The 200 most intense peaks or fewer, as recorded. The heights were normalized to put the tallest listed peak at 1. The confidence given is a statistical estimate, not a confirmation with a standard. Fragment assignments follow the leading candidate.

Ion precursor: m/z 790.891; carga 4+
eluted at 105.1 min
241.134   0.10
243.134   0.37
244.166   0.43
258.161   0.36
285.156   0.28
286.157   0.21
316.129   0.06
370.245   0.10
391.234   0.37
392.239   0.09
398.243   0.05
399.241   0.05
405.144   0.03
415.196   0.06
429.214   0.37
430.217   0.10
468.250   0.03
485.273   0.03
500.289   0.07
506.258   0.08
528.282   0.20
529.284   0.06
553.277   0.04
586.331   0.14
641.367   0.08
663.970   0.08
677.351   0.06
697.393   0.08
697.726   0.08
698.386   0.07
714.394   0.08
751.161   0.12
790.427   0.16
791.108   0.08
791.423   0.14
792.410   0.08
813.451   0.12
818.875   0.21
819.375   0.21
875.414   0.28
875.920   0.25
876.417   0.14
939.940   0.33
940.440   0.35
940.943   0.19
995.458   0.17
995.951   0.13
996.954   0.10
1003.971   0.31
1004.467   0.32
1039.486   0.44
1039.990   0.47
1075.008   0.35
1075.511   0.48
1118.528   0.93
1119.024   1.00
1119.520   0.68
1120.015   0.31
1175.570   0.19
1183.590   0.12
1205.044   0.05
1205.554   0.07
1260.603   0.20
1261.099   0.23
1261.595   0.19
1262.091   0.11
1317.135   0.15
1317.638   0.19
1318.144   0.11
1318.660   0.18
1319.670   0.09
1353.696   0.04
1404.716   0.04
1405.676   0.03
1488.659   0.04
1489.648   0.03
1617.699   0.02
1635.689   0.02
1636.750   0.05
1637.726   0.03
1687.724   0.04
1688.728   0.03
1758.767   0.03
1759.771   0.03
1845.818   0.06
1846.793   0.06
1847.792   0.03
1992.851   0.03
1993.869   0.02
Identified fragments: 243.134 b2 | 244.166 y2 | 258.161 internal WV-CO | 285.156 internal LGN | 286.157 internal WV | 316.129 internal EW | 391.234 y3 | 392.239 y3+i | 398.243 internal LGNI | 399.241 internal WVL | 415.196 internal EWV | 429.214 b3 | 430.217 b3+i | 500.289 a4 | 506.258 y4 | 528.282 b4 | 529.284 b4+i | 641.367 b5 | 698.386 b6 | 818.875 y13²⁺ | 819.375 y13²⁺+i | 875.414 y14²⁺ | 875.920 y14²⁺+i | 876.417 y14²⁺+2i | 939.940 y15²⁺ | 940.440 y15²⁺+i | 940.943 y15²⁺+2i | 995.458 y16-NH3²⁺ | 1003.971 y16²⁺ | 1004.467 y16²⁺+i | 1039.486 y17²⁺ | 1039.990 y17²⁺+i | 1075.008 y18²⁺ | 1075.511 y18²⁺+i | 1118.528 y19²⁺ | 1119.024 y19²⁺+i | 1119.520 y19²⁺+2i | 1120.015 y19²⁺+3i | 1260.603 y22²⁺ | 1261.099 y22²⁺+i | 1261.595 y22²⁺+2i | 1262.091 y22²⁺+3i | 1317.135 y23²⁺ | 1317.638 y23²⁺+i | 1318.144 y23²⁺+2i | 1636.750 y13
Suggested sequence: LEWVLGNISAAQELCEEALRHYEDFPK
Assignment confidence: 99%
Alternatives: none close
Modified residues: none
Intensity explained: 80%
Backbone bonds with an ion: 15 of 26
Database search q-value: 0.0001
From protein: Pre-mRNA-processing factor 6 (Prpf6, Q91YR7)
Measured neutral mass: 3159.535 Da

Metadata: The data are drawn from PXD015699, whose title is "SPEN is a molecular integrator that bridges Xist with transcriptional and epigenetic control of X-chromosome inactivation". Organism(s): Mus musculus. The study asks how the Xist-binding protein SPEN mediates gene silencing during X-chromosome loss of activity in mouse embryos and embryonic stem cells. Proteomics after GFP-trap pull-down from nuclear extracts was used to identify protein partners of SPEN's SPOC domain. The sample: material: nuclear extract; extract: GFP-trap immunoprecipitate. The digest was prepared with trypsin. Fragmentation was carried out by HCD, with Q Exactive HF-X as the instrument.